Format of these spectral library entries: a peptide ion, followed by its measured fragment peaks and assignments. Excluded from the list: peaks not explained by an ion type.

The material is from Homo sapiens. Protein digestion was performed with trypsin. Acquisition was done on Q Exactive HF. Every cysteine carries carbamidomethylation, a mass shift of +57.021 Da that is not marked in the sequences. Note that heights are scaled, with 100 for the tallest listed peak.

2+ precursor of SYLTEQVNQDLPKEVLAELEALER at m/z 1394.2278
1967.041 | 18 <y_17>;
1724.922 | 12 <y_15>;
1609.891 | 15 <y_14>;
1496.831 | 100 <y_13>;
1385.724 | 16 <precursor-NH3^2+>;
1271.677 | 12 <y_11>;
1142.631 | 16 <y_10>;
1043.566 | 16 <y_9>;
984.025 | 9 <y_17^2+>;
930.477 | 28 <y_8>;
859.455 | 11 <y_7>;
821.404 | 9 <b_7>;
730.406 | 32 <y_6>;
617.328 | 10 <y_5>;
576.265 | 10 <b_5-H2O>;
488.282 | 46 <y_4>;
465.234 | 11 <b_4>;
447.220 | 9 <b_4-H2O>;
364.183 | 9 <b_3>;
304.162 | 10 <y_2>;
251.103 | 31 <b_2>;
223.107 | 11 <a_2>;
175.119 | 15 <y_1>
Est. probability: 0.99

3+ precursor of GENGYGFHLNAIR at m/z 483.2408
927.509 | 53 <y_8>;
723.423 | 50 <y_6>;
586.369 | 93 <y_5>;
473.282 | 65 <y_4>;
464.261 | 49 <y_8^2+>;
362.217 | 62 <y_6^2+>;
288.203 | 11 <y_2>;
187.071 | 51 <b_2>;
175.119 | 41 <y_1>;
172.071 | 14 <internal-NG>;
159.077 | 100 <a_2>;
144.077 | 12 <internal-NG-CO>;
136.076 | 82 <Y immonium>;
120.081 | 39 <F immonium>;
110.071 | 92 <H immonium>;
102.055 | 43 <E immonium>
Est. probability: 0.99

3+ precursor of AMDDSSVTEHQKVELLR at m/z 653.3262
1252.692 | 16 <y_10>;
1022.596 | 16 <y_8>;
885.548 | 16 <y_7>;
878.456 | 94 <y_15^2+>;
869.935 | 12 <y_15-NH3^2+>;
820.933 | 43 <y_14^2+>;
811.923 | 14 <y_14-H2O^2+>;
763.416 | 18 <y_13^2+>;
757.479 | 17 <y_6>;
719.905 | 22 <y_12^2+>;
629.403 | 13 <y_5>;
626.853 | 15 <y_10^2+>;
530.327 | 11 <y_4>;
511.809 | 20 <y_8^2+>;
231.061 | 12 <internal-DD>;
203.086 | 18 <b_2>;
175.119 | 14 <y_1>;
175.090 | 100 <a_2>;
110.071 | 17 <H immonium>
Est. probability: 0.99

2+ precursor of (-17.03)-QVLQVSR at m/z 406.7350
602.363 | 24 <y_5>;
489.278 | 100 <y_4>;
472.252 | 9 <y_4-NH3>;
471.269 | 2 <y_4-H2O>;
324.191 | 7 <b_3>;
296.197 | 4 <a_3>;
262.151 | 17 <y_2>;
245.124 | 8 <y_2-NH3>;
228.133 | 3 <internal-QV>;
211.107 | 8 <b_2>;
183.113 | 29 <a_2>;
175.119 | 26 <y_1>;
158.093 | 8 <y_1-NH3>;
112.087 | 3 <R-NH3 immonium>
Est. probability: 0.95

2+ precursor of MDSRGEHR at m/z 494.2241
839.373 | 6 <y_7-NH3>;
813.332 | 7 <b_7>;
785.334 | 5 <a_7>;
724.348 | 5 <y_6-NH3>;
676.269 | 12 <b_6>;
648.277 | 8 <a_6>;
498.242 | 10 <y_4>;
490.212 | 1 <b_4>;
485.715 | 7 <precursor-NH3^2+>;
430.205 | 11 <internal-SRGE>;
407.170 | 3 <b_7^2+>;
371.191 | 100 <y_6^2+>;
362.679 | 8 <y_6-NH3^2+>;
362.185 | 5 <y_6-H2O^2+>;
312.177 | 28 <y_2>;
295.151 | 2 <y_2-NH3>;
294.167 | 2 <y_2-H2O>;
247.075 | 3 <b_2>;
219.079 | 1 <a_2>;
175.119 | 43 <y_1>;
158.092 | 4 <y_1-NH3>;
157.109 | 1 <y_1-H2O>;
112.087 | 4 <R-NH3 immonium>;
110.072 | 13 <H immonium>;
104.053 | 6 <M immonium>
Est. probability: 0.90